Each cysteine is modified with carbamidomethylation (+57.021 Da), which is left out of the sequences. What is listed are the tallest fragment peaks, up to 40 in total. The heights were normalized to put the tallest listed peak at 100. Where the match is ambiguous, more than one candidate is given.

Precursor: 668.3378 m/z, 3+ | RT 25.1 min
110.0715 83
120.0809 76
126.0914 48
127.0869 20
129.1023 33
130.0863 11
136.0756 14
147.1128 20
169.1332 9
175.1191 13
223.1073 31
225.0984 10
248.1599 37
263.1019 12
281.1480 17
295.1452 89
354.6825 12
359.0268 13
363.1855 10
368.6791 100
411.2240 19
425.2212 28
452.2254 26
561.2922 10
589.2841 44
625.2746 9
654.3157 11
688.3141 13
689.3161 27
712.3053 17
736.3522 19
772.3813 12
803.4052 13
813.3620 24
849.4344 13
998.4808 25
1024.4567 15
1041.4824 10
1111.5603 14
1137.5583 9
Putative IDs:
  HSNLHFIIGK[+43.0058]TSFDDTK, probability 90%
Modified residues: carbamylation on K10
Formula: C89H135N25O28
Theoretical neutral mass: 2001.9908 Da
Precursor mass error: +0.4 ppm
Cleavages seen: 10 of 16
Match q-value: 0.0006
Organism: Streptomyces coelicolor
Peak identities:
- 368.6791: b6^2+
- 295.1452: b5^2+
- 110.0715: immonium H
- 120.0809: immonium F
- 589.2841: b5
- 248.1599: y2
- 129.1023: y1-H2O
- 425.2212: b7^2+
- 452.2254: b4
- 813.3620: y7
- 147.1128: y1
- 736.3522: b6
- 1024.4567: y9-NH3
- 849.4344: b7
- 263.1019: internal FD
- 130.0863: y1-NH3
- 363.1855: y3
- 561.2922: a5
- 225.0984: b2
- 1041.4824: y9

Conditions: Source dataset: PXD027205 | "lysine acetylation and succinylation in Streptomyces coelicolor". The sample derives from Streptomyces coelicolor. The sample: strain: M145; material: mycelium cells; medium: TSB with 50 mM glucose; time: log phase, 2 days. Protease: trypsin. The instrument was Q Exactive HF-X, and the fragmentation method was HCD.